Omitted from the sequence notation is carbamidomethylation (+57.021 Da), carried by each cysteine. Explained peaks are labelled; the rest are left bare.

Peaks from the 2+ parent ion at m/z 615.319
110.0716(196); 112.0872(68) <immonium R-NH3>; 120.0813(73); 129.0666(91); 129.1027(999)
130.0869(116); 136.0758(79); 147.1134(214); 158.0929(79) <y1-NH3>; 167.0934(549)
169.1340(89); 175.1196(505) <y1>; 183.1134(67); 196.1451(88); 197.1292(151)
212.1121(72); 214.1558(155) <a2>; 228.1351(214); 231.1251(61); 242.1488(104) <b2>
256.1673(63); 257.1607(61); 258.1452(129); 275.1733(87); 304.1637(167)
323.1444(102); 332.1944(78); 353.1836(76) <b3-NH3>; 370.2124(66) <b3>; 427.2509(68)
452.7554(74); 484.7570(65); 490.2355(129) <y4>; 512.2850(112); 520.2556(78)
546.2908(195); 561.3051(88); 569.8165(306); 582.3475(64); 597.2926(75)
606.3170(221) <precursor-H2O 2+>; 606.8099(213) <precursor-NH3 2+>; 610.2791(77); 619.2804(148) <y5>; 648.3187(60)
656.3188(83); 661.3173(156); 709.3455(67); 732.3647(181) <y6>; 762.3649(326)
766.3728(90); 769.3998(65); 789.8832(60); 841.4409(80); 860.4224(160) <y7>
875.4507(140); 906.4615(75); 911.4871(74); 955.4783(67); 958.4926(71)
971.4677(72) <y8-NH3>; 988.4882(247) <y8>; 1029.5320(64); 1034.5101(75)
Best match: QIQQLESNNR - high
Share of listed intensity explained: 27%
Bond coverage: 6 of 9
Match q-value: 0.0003
From protein: Rho-associated protein kinase 2 (ROCK2, O75116)

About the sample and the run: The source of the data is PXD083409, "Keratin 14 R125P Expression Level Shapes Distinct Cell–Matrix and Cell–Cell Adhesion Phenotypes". Taxon: Homo sapiens. Recorded for this sample: material: integrin adhesion complexes from keratinocytes; time: 72 h culture; extract: DTBP-crosslinked integrin adhesion complex isolation, in-gel trypsin digestion. The digesting enzyme was trypsin. Instrument | Q Exactive HF.